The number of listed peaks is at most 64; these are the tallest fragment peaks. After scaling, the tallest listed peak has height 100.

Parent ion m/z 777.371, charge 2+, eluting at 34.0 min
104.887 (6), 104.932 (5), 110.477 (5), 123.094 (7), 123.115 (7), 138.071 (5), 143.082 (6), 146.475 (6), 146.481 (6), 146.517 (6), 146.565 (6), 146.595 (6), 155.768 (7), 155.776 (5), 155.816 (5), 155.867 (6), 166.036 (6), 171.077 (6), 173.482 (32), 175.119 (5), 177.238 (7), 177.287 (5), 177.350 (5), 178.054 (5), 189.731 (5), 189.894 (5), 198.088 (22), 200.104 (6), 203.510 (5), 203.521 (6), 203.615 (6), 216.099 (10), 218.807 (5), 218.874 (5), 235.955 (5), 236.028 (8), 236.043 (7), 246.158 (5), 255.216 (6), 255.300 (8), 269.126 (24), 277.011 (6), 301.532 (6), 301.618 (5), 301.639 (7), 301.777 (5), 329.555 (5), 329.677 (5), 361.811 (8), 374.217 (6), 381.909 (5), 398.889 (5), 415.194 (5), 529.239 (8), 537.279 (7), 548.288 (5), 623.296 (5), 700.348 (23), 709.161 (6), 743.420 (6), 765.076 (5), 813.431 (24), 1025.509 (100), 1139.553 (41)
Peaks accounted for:
| m/z | ion |
|---|---|
| 175.119 | y1+ +R |
| 246.158 | y2+ +A |
| 374.217 | y3+ +Q |
| 537.279 | y4+ +Y |
| 700.348 | y5+ +Y |
| 813.431 | y6+ +I |
| 1025.509 | y8+ +PD |
| 1139.553 | y9+ +N |
| 216.099 | b2+ +(+57.02)-GT |
| 415.194 | b4+ +AQ |
| 529.239 | b5+ +N |
| 198.088 | b2-H2O+ |
| 269.126 | b3-H2O+ |
| 200.104 | internal-AQ |
Putative IDs:
1. (+57.02)-GTAQNPDIYYQAR: 70%

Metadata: The origin of the sample is Nitratidesulfovibrio vulgaris str. Hildenborough. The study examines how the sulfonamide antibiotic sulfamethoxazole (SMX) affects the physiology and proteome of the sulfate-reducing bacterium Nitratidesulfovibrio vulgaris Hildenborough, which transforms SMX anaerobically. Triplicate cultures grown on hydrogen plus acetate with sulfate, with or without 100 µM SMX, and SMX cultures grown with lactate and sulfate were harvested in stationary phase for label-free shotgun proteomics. Recorded for this sample: strain: Hildenborough DSM 644; material: whole cell pellet; treatment: no sulfamethoxazole; dose: 0 µM; medium: hydrogen, acetate, sulfate; time: day 31, late stationary phase; extract: tryptic digest of crude extract. The proteins underwent trypsin digestion. Tandem mass spectra were obtained on Orbitrap Fusion by means of HCD fragmentation.